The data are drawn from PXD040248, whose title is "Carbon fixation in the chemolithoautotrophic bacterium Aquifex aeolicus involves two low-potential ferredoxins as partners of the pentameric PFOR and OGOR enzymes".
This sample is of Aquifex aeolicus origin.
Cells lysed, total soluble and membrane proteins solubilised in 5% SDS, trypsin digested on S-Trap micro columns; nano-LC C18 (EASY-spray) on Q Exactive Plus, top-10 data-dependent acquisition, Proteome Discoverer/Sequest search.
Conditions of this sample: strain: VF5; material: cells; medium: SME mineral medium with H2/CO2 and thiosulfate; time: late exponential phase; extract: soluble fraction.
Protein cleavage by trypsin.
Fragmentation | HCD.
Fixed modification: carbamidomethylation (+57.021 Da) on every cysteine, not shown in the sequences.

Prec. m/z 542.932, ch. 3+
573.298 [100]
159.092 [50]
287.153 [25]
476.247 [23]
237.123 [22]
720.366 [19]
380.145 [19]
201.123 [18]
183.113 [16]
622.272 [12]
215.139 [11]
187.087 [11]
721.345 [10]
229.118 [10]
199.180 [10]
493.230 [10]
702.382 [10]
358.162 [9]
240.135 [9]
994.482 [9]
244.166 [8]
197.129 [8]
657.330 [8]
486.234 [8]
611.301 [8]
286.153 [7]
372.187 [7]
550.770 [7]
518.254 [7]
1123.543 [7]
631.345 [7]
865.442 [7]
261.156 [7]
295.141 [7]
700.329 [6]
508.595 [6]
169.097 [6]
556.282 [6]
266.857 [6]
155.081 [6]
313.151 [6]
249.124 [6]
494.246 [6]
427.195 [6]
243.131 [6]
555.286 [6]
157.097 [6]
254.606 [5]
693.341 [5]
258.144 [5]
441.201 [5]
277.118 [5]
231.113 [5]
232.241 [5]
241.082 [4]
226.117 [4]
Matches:
1) TYDIEVWFPSQNK	0.99
PTMs: none | Bond coverage: 8 of 12 | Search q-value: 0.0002 | Source protein: Serine--tRNA ligase (serS, O66647) | Position in protein: 334-346 | Neutral mass: 1625.774 Da | Residues the ladder does not order: T1-D3, S10-Q11, N12-K13
Marked peaks: y2 (261.156), y4 (476.247), y5 (573.298), y5++ (287.153), y6 (720.366), b3 (380.145), b4 (493.230), b5 (622.272), b6 (721.345), y3-NH3 (372.187), y5-H2O (555.286), a2 (237.123), a6 (693.341), int(DI-CO) (201.123), int(DI) (229.118), int(VW) (286.153), int(PSQ-H2O) (295.141), int(PSQ) (313.151), int(DIE) (358.162), int(PSQN) (427.195), immonium W (159.092)